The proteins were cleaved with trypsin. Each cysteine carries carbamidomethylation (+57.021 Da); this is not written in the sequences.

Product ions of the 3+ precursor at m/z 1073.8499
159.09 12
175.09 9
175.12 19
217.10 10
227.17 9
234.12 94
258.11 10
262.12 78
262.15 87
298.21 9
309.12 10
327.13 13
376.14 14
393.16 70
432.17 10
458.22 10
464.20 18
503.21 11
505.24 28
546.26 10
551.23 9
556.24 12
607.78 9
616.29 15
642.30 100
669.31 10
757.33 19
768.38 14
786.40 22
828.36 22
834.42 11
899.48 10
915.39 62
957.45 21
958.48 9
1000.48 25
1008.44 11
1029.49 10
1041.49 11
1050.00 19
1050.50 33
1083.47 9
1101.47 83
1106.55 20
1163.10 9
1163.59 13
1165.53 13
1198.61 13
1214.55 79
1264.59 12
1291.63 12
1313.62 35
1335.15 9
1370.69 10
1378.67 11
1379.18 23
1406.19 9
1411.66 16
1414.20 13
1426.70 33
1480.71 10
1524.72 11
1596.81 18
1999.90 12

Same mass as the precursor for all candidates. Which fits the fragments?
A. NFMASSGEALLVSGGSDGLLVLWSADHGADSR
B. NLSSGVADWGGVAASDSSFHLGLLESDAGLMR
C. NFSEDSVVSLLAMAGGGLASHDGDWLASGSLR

NFMASSGEALLVSGGSDGLLVLWSADHGADSR (A). b and y ions matched: 27 for A, 1 for B and 3 for C.

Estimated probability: 99%
What each peak is: {"imm. W": 159.09, "y1": 175.12, "internal LL": 227.17, "a2": 234.12, "internal GEA": 258.11, "b2": 262.12, "y2": 262.15, "internal ALL": 298.21, "b3-NH3": 376.14, "b3": 393.16, "b4": 464.20, "y5": 505.24, "b5": 551.23, "y11^2": 607.78, "y6": 642.30, "y7": 757.33, "y8": 828.36, "y9": 915.39, "y20^2": 1000.48, "b10": 1008.44, "y21-NH3^2": 1041.49, "y21^2": 1050.00, "y21^2 13C": 1050.50, "y10-H2O": 1083.47, "y10": 1101.47, "y22^2": 1106.55, "y23^2": 1163.10, "y24^2": 1198.61, "y11": 1214.55, "y26^2": 1291.63, "y12": 1313.62, "y27^2": 1335.15, "y28^2": 1378.67, "y28^2 13C": 1379.18, "y29^2": 1414.20, "y13": 1426.70, "y15": 1596.81}